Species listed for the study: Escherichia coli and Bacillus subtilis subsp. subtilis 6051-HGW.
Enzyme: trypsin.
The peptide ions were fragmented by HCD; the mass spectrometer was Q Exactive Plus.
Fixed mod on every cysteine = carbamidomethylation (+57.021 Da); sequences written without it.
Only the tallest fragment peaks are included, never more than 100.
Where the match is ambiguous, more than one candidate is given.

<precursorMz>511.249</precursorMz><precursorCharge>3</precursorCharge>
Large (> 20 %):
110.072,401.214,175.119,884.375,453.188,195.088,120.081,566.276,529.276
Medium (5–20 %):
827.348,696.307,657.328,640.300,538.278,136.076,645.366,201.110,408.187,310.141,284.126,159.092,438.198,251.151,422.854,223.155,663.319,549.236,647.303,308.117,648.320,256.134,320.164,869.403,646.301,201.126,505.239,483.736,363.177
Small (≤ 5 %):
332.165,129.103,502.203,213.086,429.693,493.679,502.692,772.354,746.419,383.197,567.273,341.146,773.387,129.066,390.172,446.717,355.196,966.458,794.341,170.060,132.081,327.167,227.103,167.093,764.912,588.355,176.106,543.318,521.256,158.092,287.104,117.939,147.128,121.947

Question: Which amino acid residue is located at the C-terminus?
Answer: Residue: arginine (R).

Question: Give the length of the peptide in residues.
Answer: 12 residues in total.

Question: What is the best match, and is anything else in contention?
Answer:
  WEHLPPDQQPER 99%

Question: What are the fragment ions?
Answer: Imm-H = 110.072 | y1-NH3+ = 158.092 | Imm-W = 159.092 | y1+ = 175.119 | y3++ = 201.110 | internal PD = 213.086 | internal HL-CO = 223.155 | internal PE = 227.103 | internal HL = 251.151 | y4-H2O++ = 256.134 | internal PPD = 310.141 | y5-H2O++ = 320.164 | b5++ = 332.165 | internal PDQ = 341.146 | y3-H2O+ = 383.197 | y3+ = 401.214 | b7++ = 438.198 | b3+ = 453.188 | y8++ = 483.736 | precursor-H2O+++ = 505.239 | y4+ = 529.276 | a4+ = 538.278 | b4+ = 566.276 | y5-NH3+ = 640.300 | y5+ = 657.328 | b5+ = 663.319 | y6+ = 772.354 | y7+ = 869.403 | y8+ = 966.458

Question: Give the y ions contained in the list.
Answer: y1, y3, y4, y5, y6, y7 and y8.

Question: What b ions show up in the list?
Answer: b3, b4, b5 and b7.

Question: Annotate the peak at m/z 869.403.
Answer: At m/z 869.403 the ion is y7+, which denotes the last 7 residues (PDQQPER), charge 1+.

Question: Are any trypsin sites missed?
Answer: No.